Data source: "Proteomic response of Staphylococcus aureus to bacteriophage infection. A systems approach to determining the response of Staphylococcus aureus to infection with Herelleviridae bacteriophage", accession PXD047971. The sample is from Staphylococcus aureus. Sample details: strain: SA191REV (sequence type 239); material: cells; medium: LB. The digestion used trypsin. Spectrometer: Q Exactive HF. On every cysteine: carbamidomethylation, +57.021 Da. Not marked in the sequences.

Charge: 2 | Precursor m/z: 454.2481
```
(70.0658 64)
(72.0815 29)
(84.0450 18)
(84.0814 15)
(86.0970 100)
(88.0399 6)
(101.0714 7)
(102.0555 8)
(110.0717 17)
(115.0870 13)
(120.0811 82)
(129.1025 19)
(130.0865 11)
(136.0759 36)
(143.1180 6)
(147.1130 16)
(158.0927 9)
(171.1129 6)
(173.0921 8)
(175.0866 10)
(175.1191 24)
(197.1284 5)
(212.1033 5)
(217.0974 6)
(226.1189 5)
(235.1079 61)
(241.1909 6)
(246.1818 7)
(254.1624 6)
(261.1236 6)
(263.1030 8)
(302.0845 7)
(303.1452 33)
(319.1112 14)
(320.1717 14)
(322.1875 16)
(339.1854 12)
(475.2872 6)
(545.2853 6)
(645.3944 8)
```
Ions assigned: 147.1130 [y1], 246.1818 [y2], 475.2872 [y5], 645.3944 [y7], 263.1030 [b2], 129.1025 [y1-H2O], 130.0865 [y1-NH3], 88.0399 [a1], 235.1079 [a2], 143.1180 [internal GL-CO], 171.1129 [internal GL], 72.0815 [Imm-V], 84.0814 [Imm-K-NH3], 86.0970 [Imm-L/I], 120.0811 [Imm-F]
Match: DFGLAGTVK (prob. 0.99)
Calculated monoisotopic mass: 906.4811 Da
Error: +0.6 ppm
Cleavages seen: 4 of 8
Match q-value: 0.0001
Order not shown by the fragments: D1-F2, G3-L4, A5-T7